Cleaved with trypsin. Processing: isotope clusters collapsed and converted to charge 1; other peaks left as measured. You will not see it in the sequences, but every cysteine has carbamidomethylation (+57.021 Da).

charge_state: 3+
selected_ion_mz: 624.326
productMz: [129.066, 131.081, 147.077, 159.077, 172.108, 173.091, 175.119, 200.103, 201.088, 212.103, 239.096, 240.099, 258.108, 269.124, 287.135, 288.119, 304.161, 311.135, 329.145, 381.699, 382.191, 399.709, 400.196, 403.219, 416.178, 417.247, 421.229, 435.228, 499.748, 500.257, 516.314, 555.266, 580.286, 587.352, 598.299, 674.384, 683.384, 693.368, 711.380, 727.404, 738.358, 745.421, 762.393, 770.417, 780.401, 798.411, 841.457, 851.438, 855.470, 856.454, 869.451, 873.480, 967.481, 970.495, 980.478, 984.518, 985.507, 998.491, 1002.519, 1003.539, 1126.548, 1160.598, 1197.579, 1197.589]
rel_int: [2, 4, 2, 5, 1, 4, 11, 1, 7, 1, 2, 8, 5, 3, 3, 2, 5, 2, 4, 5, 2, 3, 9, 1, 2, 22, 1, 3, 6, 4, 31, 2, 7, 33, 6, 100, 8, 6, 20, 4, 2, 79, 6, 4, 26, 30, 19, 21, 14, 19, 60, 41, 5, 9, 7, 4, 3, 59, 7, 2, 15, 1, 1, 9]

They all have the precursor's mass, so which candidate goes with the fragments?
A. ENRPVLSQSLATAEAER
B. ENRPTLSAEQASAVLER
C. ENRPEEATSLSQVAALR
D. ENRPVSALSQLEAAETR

B
The number of matched b and y ions is 3 for A, 21 for B, 2 for C and 3 for D.

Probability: 99%
Matched peaks: {"internal-SA-28": 131.08, "internal-SA": 159.08, "internal-QA-28": 172.11, "internal-AE-28": 173.09, "y1": 175.12, "internal-QA": 200.10, "internal-AE": 201.09, "internal-EQ-18": 240.10, "internal-EQ": 258.11, "y2-17": 287.14, "internal-SAE": 288.12, "y2": 304.16, "internal-AEQ-18": 311.14, "internal-AEQ": 329.15, "b7^2": 399.71, "b3": 400.20, "internal-SAEQ": 416.18, "y3": 417.25, "b8^2": 435.23, "b9^2": 499.75, "y4": 516.31, "b10-17^2": 555.27, "b5-18": 580.29, "y5": 587.35, "b5": 598.30, "y6": 674.38, "a6": 683.38, "b6-18": 693.37, "b6": 711.38, "y7-18": 727.40, "y7": 745.42, "a7": 770.42, "b7-18": 780.40, "b7": 798.41, "a8": 841.46, "b8-18": 851.44, "y8-18": 855.47, "y8-17": 856.45, "b8": 869.45, "y8": 873.48, "a9": 970.50, "b9-18": 980.48, "y9-18": 984.52, "b9": 998.49, "y9": 1002.52, "b10": 1126.55, "y11": 1160.60, "b11": 1197.59}